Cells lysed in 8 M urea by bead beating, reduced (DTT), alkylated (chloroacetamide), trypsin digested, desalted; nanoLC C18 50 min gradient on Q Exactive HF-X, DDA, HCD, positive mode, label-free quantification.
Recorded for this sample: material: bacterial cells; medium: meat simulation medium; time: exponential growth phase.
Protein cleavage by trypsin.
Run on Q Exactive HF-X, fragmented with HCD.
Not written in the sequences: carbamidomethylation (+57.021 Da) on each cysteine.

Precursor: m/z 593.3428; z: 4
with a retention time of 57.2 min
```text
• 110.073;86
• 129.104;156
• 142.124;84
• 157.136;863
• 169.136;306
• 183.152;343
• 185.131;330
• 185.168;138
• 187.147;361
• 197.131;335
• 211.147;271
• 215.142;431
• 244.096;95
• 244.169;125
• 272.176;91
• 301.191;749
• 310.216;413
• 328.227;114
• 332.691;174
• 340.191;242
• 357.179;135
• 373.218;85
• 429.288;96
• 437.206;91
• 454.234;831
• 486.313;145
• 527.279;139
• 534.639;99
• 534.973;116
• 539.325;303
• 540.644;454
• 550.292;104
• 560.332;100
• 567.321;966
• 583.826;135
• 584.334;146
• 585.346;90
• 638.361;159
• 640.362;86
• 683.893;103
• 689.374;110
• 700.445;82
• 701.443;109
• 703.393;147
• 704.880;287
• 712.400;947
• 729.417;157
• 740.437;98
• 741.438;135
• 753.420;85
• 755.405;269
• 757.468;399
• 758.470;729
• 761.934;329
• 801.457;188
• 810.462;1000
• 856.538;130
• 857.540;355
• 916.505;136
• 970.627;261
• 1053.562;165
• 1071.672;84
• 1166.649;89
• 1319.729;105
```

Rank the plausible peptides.
ALPLENIPVGTVIHNIEMKPGK (prob. 99%)

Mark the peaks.
301.191  y3
429.288  y4
560.332  y5
689.374  y6
916.505  y8
1053.562  y9
1166.649  y10
583.826  y10^2
683.893  y12^2
712.400  y13^2
761.934  y14^2
810.462  y15^2
540.644  y15^3
729.417  y20^3
185.131  b2
638.361  b6
129.104  y1-18
703.393  y13-18^2
753.420  y14-17^2
801.457  y15-18^2
157.136  a2
169.136  PV-28 internal
183.152  LP-28 internal
197.131  PV internal
211.147  LP internal
244.096  EN internal
310.216  IPV internal
340.191  PLE internal
357.179  LEN internal
454.234  PLEN internal
567.321  PLENI internal
110.073  immonium H

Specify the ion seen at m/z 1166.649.
The peak at m/z 1166.649 is y10: the last 10 residues (IHNIEMKPGK), charge 1+.

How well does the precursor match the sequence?
Calculated m/z: 593.3358; error: +11.8 ppm.